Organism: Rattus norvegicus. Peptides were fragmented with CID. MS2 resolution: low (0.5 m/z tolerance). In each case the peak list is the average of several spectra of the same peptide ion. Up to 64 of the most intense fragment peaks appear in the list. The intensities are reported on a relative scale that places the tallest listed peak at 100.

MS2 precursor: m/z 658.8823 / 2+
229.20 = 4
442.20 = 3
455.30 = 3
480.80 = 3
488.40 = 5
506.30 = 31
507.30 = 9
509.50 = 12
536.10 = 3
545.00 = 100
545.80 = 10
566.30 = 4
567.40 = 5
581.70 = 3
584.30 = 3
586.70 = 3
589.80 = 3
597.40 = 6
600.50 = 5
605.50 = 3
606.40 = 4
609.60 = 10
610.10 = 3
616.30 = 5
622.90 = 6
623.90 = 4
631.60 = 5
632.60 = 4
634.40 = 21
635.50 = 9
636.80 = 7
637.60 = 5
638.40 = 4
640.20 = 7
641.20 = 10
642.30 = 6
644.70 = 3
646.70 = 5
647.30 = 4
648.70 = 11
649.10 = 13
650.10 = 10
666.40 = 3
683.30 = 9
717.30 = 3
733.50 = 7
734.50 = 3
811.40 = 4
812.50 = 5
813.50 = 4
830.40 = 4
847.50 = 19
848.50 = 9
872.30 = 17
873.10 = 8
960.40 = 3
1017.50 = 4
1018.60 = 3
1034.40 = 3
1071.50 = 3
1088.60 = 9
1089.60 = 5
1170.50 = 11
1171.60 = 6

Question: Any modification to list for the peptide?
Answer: None.

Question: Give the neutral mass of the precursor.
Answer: By the relation M = (m/z − 1.00728) × 2, M is 1315.750 Da.

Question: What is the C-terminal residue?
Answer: That is lysine (K).

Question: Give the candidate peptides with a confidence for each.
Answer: VEAGLNVKPYVK
Conf.: 0.99

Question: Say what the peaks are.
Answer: 506.30 [y4]; 634.40 [y5]; 733.50 [y6]; 847.50 [y7]; 480.80 [y8(2+)]; 509.50 [y9(2+)]; 1088.60 [y10]; 545.00 [y10(2+)]; 609.60 [y11(2+)]; 584.30 [b6]; 683.30 [b7]; 811.40 [b8]; 1071.50 [b10]; 1170.50 [b11]; 616.30 [y5-H2O]; 830.40 [y7-NH3]; 566.30 [b6-H2O]; 666.40 [b7-NH3]; 442.20 [a5]; 507.30 [y4+i]; 635.50 [y5+i]; 734.50 [y6+i]; 848.50 [y7+i]; 1089.60 [y10+i]; 1171.60 [b11+i]

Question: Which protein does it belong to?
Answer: Cytoplasmic aconitate hydratase (Aco1, Q63270), residues 457 to 468.

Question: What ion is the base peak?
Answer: mz=545.00; ion=y10(2+); description=the last 10 residues (AGLNVKPYVK), charge 2+